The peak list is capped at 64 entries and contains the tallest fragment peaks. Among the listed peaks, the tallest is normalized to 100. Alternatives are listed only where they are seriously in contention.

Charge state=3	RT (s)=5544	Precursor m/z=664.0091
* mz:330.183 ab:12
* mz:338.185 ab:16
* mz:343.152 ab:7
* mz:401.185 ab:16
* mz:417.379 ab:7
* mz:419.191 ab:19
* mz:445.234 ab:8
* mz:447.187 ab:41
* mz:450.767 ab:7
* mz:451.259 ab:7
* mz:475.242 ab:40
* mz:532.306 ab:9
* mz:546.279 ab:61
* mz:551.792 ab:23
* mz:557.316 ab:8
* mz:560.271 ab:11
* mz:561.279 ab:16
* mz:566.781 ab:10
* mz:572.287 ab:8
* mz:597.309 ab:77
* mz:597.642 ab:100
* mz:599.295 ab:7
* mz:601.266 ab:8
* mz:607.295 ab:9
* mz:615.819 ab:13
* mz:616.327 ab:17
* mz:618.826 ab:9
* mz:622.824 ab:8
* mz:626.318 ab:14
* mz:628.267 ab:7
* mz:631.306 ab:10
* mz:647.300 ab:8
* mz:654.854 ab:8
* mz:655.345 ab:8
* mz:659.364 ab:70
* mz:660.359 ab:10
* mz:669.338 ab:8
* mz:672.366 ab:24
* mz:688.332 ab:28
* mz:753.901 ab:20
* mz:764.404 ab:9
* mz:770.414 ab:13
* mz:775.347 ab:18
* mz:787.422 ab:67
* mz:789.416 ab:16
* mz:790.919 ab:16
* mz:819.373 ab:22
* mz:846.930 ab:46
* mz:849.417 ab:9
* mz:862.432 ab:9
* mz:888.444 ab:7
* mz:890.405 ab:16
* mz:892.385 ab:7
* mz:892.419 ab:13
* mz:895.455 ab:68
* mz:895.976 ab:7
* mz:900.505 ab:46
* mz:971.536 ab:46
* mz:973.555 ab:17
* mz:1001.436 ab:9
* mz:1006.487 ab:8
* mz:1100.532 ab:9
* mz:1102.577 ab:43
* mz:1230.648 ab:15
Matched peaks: [(330.183, "y5²⁺"), (338.185, "y2"), (447.187, "int PDAY"), (475.242, "y3"), (546.279, "y4"), (551.792, "y9²⁺"), (560.271, "int PDAYI"), (597.309, "y15³⁺"), (597.642, "y15³⁺ M+1"), (615.819, "y10²⁺"), (626.318, "y16³⁺"), (647.300, "b6"), (659.364, "y5"), (672.366, "y11²⁺"), (688.332, "int PDAYIQ"), (753.901, "y12²⁺"), (787.422, "y6"), (789.416, "y13²⁺"), (846.930, "y14²⁺"), (888.444, "b8"), (895.455, "y15²⁺"), (900.505, "y7"), (971.536, "y8"), (1102.577, "y9"), (1230.648, "y10")]
Top hit: LSPDAYIQMALQLAHYR [99%]
Calculated mass: 1989.0142 Da
Precursor error: -4.4 ppm
Share of listed intensity explained: 69%
Backbone bonds with an ion: 15 of 16
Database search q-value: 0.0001
Neutral mass: 1989.005 Da

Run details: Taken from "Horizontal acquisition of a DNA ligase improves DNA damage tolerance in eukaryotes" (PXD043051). This sample is of Adineta vaga origin. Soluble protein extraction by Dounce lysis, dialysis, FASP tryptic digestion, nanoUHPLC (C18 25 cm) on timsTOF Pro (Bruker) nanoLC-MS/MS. Sample conditions: material: whole animal soluble protein extract. Enzyme used for proteolysis: trypsin. Which instrument? timsTOF Pro.